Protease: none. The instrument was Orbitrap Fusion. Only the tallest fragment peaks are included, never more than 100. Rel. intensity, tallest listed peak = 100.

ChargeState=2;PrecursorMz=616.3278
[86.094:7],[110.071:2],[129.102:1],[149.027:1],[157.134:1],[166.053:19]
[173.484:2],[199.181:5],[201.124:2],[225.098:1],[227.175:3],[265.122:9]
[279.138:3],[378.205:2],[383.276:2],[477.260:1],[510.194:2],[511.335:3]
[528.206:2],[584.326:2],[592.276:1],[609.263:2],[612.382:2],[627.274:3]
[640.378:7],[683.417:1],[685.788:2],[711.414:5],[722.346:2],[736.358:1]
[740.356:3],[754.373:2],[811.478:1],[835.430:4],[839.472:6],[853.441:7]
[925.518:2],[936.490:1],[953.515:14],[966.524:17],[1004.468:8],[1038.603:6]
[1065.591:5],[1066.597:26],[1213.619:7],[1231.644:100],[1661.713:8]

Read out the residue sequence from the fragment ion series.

With m/z 616.3278 and charge 2+, the precursor has a neutral mass of 1230.641 Da.

y-ion ladder, read starting at the C-terminus, from H2O plus a proton (19.018):
y1 166.053: +147.035 = M(+15.99)
y2 279.138: +113.085 = L/I
y ion 592.276: +313.138 = a stretch that the mass alone does not identify
Subtracting the last y ion from MH+: 639.37 = a stretch that the mass alone does not identify

b series (read from the N-terminus; start 1.007, a proton):
b ion 383.276: +382.269 = a stretch that the mass alone does not identify
b ion 511.335: +128.059 = Q
b ion 640.378: +129.043 = E
b ion 711.414: +71.036 = A
b ion 839.472: +128.058 = Q
b ion 953.515: +114.043 = N
b ion 1066.597: +113.082 = L/I
Beyond the last b ion, up to the whole peptide (MH+, less water): 147.04 = M(+15.99)

That gives <gap 382.269>QEAQNLM[Oxidation]; these steps do not settle the rest. Leu and Ile weigh the same, so both are written L.

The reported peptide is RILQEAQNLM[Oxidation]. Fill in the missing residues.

382.269 Da is RIL, whose residues add up to 382.269.
The whole peptide comes to 1230.639 Da, against 1230.641 measured.

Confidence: 99%
Ions assigned: {"86.094": "immonium L/I", "166.053": "y1", "279.138": "y2", "383.276": "b3", "477.260": "b8²⁺", "511.335": "b4", "584.326": "prec-CH4SO²⁺", "592.276": "y5", "612.382": "a5", "640.378": "b5", "683.417": "a6", "711.414": "b6", "811.478": "a7", "839.472": "b7", "925.518": "a8", "936.490": "b8-NH3", "953.515": "b8", "1038.603": "a9", "1066.597": "b9", "1231.644": "prec"}
Likely co-fragmented peptide: ILSESHSVIVM[Oxidation], charge 2, m/z 615.82; its peaks: b2 227.175, y2 265.122, y3 378.205, b7 754.373, b8 853.441, b9 966.524, y9 1004.468, b10 1065.591